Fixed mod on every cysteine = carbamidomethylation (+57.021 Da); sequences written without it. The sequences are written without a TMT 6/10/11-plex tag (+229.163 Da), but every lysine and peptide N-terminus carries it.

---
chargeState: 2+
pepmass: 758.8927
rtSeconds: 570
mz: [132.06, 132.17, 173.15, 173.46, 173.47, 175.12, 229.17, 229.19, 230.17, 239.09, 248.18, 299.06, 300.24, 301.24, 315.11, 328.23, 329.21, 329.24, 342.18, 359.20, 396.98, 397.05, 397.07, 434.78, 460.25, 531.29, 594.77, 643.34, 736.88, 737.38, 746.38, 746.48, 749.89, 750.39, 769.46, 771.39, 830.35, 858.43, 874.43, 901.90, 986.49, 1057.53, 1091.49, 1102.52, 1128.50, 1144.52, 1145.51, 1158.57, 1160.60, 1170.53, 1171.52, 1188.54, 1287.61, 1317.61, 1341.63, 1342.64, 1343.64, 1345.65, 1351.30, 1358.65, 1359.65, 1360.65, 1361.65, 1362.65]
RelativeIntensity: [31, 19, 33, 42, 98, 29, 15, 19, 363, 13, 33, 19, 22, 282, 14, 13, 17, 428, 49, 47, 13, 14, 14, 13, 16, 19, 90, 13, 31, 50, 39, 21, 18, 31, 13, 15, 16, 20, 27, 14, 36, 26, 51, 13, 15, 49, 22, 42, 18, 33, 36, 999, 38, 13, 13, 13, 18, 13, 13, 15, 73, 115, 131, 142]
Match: VPGCQSQATPSR [fairly high, 90%]
Chemical formula: C59[13C]4H106N19[15N]O21S | Theoretical neutral mass: 1515.7667 Da | Bonds covered: 9 of 11 | From protein: Uncharacterized protein (CTHT_0021350, G0S8D4) | Residues: 118-129 | Order not fixed by the main ion series: G3-C4, P10-S11
Fragment ions:
y1 175.12
y3 359.20
y4 460.25
y5 531.29
y7 746.38
y8 874.43
y10 1091.49
y11 1188.54
y11^2 594.77
b1 329.24
b4 643.34
b6 858.43
b7 986.49
b8 1057.53
b9 1158.57
y3-NH3 342.18
y11-H2O 1170.53
y11-NH3 1171.52
a1 301.24
precursor-H2O^2 749.89
internal-PGC 315.11
cleaved tag 230.17
precursor-H2O^2 isotope 750.39

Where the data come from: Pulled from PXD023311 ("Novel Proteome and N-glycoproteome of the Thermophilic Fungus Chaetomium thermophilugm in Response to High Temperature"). The sample originates from Thermochaetoides thermophila. The peptides come from proteins digested with trypsin. How were the spectra acquired? On Q Exactive Plus, using HCD.